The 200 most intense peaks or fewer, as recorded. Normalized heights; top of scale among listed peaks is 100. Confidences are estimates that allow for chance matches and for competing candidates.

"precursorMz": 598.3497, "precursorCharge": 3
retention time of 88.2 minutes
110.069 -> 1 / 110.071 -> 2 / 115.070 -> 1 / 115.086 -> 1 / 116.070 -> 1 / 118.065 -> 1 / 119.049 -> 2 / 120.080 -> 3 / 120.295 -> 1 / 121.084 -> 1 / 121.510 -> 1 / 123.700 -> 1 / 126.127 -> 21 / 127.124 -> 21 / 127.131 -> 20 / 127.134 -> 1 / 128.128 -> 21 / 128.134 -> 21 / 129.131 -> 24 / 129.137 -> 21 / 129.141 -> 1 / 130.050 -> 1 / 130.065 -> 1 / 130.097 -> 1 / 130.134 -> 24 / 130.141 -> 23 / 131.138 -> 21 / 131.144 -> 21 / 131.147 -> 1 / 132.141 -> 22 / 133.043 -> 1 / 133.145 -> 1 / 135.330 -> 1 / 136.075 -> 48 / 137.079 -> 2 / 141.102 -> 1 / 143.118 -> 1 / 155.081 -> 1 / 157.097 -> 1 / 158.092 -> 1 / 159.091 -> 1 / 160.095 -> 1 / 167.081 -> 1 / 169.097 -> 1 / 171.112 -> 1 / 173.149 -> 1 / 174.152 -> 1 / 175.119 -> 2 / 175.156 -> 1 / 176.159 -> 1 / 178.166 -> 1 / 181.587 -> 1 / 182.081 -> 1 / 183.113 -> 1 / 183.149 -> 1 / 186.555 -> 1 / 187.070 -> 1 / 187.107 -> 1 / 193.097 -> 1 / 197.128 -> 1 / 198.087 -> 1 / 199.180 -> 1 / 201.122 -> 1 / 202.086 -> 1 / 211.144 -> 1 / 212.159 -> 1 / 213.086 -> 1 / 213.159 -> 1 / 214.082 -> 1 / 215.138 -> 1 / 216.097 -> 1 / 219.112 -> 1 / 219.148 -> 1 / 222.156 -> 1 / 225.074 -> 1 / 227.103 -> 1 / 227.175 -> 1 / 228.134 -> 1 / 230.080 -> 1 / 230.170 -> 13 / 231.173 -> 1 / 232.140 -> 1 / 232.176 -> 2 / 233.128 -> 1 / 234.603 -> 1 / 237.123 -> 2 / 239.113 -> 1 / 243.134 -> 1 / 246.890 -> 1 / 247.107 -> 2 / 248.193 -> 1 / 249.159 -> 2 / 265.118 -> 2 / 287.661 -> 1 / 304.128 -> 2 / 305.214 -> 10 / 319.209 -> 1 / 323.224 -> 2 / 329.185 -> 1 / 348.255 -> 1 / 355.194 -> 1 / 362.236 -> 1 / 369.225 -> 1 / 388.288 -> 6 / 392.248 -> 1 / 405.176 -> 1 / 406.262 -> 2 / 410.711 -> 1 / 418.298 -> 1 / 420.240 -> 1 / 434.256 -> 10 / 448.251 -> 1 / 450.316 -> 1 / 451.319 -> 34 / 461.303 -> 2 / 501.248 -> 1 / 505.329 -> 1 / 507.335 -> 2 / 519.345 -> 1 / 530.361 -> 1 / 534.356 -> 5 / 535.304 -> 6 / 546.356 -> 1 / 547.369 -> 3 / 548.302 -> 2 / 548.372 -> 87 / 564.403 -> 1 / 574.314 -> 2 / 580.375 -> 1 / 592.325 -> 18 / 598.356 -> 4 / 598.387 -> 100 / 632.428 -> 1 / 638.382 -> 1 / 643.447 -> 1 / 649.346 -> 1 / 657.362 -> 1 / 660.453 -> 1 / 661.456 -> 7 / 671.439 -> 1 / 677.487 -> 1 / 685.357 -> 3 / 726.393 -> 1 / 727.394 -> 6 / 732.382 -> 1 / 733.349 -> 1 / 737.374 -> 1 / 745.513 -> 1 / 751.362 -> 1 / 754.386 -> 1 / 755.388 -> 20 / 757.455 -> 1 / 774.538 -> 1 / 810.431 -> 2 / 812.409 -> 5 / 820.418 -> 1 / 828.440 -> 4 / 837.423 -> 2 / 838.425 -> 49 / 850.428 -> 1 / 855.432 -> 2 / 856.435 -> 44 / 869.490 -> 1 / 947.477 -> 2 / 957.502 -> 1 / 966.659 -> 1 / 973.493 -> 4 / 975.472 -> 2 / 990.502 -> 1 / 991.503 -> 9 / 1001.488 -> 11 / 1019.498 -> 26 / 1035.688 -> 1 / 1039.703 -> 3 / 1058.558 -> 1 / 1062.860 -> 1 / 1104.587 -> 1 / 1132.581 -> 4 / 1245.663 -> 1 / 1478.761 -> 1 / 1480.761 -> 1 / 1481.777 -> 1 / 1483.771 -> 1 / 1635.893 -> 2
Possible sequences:
  (+304.21)-ETGYTYILPK(+304.21), 99%
Formula: C72[13C]14H135N13[15N]4O23 | Theoretical neutral mass: 1792.0268 Da | Precursor error: +0.3 ppm | Cleavages seen: 9 of 9 | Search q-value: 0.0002 | Source protein: Pre-mRNA-processing-splicing factor 8 (Prpf8, Q99PV0) | Location: 2099-2108 | Neutral mass: 1792.027 Da | Stretches of unproven order: none
Peak identities:
548.372  y2
838.425  b5-18
136.075  imm(Y)
856.435  b5
451.319  y1
1019.498  b6
130.134  reporter ion
129.131  reporter ion
130.141  reporter ion
132.141  reporter ion
128.134  reporter ion
129.137  reporter ion
127.124  reporter ion
131.138  reporter ion
126.127  reporter ion
128.128  reporter ion
131.144  reporter ion
755.388  b4
127.131  reporter ion
592.325  b3
1001.488  b6-18
305.214  whole tag
434.256  b1
991.503  a6
661.456  y3
727.394  a4
535.304  b2
1132.581  b7
828.440  a5
247.107  YT-18 internal
237.123  YT-28 internal
137.079  imm(Y) 13C
406.262  a1
574.314  b3-18
265.118  YT internal
183.149  LP-28 internal
1104.587  a7
774.538  y4
199.180  IL-28 internal
530.361  y2-18
211.144  LP internal
643.447  y3-18
131.147  reporter ion
127.134  reporter ion
737.374  b4-18
129.141  reporter ion
227.175  IL internal
133.145  reporter ion
1245.663  b8

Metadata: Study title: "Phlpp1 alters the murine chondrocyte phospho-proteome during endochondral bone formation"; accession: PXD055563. The sample analysed here came from Mus musculus. The proteins had been digested by trypsin. The instrument used was Orbitrap Fusion Lumos.